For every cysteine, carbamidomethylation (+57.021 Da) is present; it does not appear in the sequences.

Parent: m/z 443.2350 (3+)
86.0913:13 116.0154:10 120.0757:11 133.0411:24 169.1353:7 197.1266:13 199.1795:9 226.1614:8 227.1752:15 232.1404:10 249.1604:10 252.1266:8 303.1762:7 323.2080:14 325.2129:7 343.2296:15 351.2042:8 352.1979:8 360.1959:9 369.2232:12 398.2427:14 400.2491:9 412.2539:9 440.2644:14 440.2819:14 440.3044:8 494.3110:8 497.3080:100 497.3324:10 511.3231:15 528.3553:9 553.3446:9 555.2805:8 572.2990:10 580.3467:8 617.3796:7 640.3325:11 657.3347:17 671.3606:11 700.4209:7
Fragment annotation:
343.2296,y3 +PVK
400.2491,y4 +G
497.3080,y5 +P
249.1604,y5^2
657.3347,y6 +C
227.1752,b2 +IL
440.2819,b4 +VN
511.3231,b5 +A
671.3606,b6 +C
199.1795,a2
169.1353,PV-CO internal
197.1266,PV internal
351.2042,PGPV internal
133.0411,immonium C(cam)
ID: ILVNACCPGPVK (99%)
Precursor mass error: +3.3 ppm | Explained intensity: 52% | Cleavages seen: 7 of 11 | Order taken from the database: V3-N4, P10-K12

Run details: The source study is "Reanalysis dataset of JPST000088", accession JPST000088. Source organism: Homo sapiens. Proteolysis was carried out with trypsin. The data come from TripleTOF 5600.